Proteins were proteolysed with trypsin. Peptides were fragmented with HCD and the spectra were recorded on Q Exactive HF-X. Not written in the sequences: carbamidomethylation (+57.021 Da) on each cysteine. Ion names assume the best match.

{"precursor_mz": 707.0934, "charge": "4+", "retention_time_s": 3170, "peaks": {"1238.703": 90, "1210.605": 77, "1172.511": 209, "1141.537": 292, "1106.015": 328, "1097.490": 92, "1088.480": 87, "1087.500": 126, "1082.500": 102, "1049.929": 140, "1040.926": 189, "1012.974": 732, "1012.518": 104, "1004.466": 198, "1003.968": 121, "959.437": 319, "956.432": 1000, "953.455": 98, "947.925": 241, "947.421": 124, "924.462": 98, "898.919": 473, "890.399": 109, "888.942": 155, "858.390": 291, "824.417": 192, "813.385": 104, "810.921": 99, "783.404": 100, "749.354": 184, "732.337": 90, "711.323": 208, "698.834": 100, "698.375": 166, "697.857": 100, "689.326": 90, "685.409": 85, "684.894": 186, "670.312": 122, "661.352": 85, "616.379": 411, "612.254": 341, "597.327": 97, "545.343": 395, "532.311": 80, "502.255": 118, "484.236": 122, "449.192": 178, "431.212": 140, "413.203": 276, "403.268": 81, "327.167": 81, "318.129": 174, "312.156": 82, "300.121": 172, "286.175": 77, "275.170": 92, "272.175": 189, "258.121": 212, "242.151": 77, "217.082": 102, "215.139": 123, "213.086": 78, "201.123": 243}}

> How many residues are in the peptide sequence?
Its length is 24 residues.

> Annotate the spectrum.
  275.170 y2
  403.268 y3
  532.311 y4
  661.352 y5
  824.417 y6
  953.455 y7
  1082.500 y8
  1210.605 y9
  670.312 y10++
  749.354 y12++
  813.385 y13++
  898.919 y15++
  956.432 y16++
  1012.974 y17++
  1106.015 y18++
  1141.537 y19++
  201.123 b2
  431.212 b4
  890.399 y15-NH3++
  947.421 y16-H2O++
  947.925 y16-NH3++
  1003.968 y17-H2O++
  1004.466 y17-NH3++
  1097.490 y18-NH3++
  312.156 b3-H2O
  413.203 b4-H2O
  597.327 b6-H2O
  783.404 b7-H2O
  215.139 int TI
  217.082 int SE
  286.175 int TIA
  300.121 int SET-H2O
  318.129 int SET

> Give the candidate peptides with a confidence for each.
{"ISETIAWLDGNQSAEKEEYEEKQK": "99%"}

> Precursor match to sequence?
Calc. m/z 707.0924, error +1.5 ppm.

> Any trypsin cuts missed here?
2 missed, following K16 and K22.

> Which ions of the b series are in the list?
b2 and b4.

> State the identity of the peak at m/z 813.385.
m/z 813.385 corresponds to y13++, i.e. the last 13 residues (QSAEKEEYEEKQK), charge 2+.